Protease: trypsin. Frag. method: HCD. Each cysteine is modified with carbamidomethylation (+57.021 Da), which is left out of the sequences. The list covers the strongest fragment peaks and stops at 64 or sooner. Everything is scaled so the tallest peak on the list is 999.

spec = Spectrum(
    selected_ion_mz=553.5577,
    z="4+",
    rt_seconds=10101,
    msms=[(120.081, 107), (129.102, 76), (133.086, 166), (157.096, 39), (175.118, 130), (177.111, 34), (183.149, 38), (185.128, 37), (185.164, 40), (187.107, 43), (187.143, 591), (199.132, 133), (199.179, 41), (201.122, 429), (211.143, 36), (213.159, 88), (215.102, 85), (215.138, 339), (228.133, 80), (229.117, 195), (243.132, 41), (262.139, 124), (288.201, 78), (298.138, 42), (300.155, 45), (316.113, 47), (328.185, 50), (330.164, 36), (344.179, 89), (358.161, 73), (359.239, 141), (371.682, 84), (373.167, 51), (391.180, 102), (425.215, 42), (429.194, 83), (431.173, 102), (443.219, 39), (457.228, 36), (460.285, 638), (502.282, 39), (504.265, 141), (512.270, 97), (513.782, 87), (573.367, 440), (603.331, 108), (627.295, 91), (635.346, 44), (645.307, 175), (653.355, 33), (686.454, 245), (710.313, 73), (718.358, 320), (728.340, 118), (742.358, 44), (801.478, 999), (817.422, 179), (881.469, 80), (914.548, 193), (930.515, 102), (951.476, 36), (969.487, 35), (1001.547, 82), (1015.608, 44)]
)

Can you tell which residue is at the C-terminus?
The residue is arginine (R).

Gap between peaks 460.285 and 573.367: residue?
The observed gap, 113.082, agrees with the residue mass of leucine or isoleucine (L/I), 113.084.

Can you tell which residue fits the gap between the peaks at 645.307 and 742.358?
Gap 97.051: proline (P), residue mass 97.053.

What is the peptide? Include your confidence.
TLESVDPLGGLNTIDILTAIR, very strong

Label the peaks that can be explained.
175.12 y1 +R
288.20 y2 +I
359.24 y3 +A
460.29 y4 +T
573.37 y5 +L
686.45 y6 +I
801.48 y7 +D
1015.61 y9 +TI
215.14 b2 +TL
344.18 b3 +E
645.31 b6 +SVD
742.36 b7 +P
969.49 b10 +LGG
512.27 b5-H2O
627.30 b6-H2O
951.48 b10-H2O
187.14 a2
183.15 int. PL-CO
185.13 int. AI
187.11 int. SV
201.12 int. ID-CO
211.14 int. PL
215.10 int. VD
228.13 int. LN
229.12 int. ID
243.13 int. LE
330.16 int. LES
431.17 int. ESVD

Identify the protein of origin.
Dynamin-1-like protein (DNM1L, O00429), residues 377 to 397.

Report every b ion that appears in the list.
b2, b3, b6, b7 and b10.

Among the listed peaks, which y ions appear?
y1, y2, y3, y4, y5, y6, y7 and y9.